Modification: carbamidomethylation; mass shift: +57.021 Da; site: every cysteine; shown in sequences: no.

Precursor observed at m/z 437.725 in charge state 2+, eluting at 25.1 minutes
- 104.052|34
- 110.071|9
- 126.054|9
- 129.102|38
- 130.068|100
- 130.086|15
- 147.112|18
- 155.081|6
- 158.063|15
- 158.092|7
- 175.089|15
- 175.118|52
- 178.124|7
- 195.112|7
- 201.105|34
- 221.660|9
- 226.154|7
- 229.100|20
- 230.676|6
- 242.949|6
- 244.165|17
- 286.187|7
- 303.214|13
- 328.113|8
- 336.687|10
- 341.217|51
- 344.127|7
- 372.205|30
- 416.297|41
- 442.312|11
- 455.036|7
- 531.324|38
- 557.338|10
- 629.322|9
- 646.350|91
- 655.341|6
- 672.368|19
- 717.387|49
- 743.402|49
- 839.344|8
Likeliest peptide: [+26.0157]-MADDLKR (prob. 75%)
Precursor neutral mass: 873.435 Da
Labelled peaks:
104.052 → M immonium
130.068 → a1+
158.063 → b1+
158.092 → y1-NH3+
175.118 → y1+
201.105 → a2+
229.100 → b2+
286.187 → y2-NH3+
303.214 → y2+
344.127 → b3+
416.297 → y3+
531.324 → y4+
629.322 → y5-NH3+
646.350 → y5+
717.387 → y6+

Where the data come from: organism=Flavobacterium johnsoniae UW101. The sample: strain: UW101; extract: SDS-PAGE gel bands, trypsin digest. Digested with trypsin. The mass spectrometer was Orbitrap Fusion Lumos.